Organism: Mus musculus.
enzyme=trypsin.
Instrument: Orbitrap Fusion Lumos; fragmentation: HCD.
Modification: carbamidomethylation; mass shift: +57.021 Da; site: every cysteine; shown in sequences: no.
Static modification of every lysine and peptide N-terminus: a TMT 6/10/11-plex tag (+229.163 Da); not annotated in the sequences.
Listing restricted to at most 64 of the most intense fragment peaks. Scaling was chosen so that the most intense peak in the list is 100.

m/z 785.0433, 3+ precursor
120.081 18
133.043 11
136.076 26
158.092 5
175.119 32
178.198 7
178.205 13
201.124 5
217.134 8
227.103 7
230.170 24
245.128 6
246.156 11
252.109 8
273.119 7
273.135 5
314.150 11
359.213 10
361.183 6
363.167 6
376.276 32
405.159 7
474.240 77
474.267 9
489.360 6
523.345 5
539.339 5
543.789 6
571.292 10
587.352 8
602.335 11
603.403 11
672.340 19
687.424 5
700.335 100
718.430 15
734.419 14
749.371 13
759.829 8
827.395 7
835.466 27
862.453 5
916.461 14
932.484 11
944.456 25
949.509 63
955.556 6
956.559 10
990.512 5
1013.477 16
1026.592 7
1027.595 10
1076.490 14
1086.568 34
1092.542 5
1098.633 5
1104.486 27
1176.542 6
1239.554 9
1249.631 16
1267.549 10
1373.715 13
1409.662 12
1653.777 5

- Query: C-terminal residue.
  That is arginine (R).

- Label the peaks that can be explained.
  700.335: b4; 474.240: b2; 949.509: y8; 1086.568: y9; 175.119: y1; 1104.486: b7; 835.466: y7; 136.076: immonium Y; 944.456: b6; 230.170: cleaved tag; 672.340: a4; 120.081: immonium F; 1249.631: y10; 734.419: y6; 1076.490: a7; 916.461: a6; 1409.662: y11; 133.043: immonium C(cam); 932.484: y8-NH3; 571.292: b3; 1267.549: b8; 359.213: b1; 1239.554: a8; 474.267: y4; 587.352: y5; 252.109: int. HN; 759.829: b10++; 217.134: int. PF-CO; 827.395: y13++; 405.159: int. PFC; 227.103: int. PE; 273.119: y2-NH3; 543.789: y9++; 361.183: y3; 245.128: int. PF; 363.167: int. NTF; 1653.777: y13; 158.092: y1-NH3

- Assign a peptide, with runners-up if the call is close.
  1. EDPEPFCYHNTFLLADR - confident, 99%

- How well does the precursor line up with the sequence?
  Compared with the calculated m/z (785.0422), the error amounts to +1.4 ppm.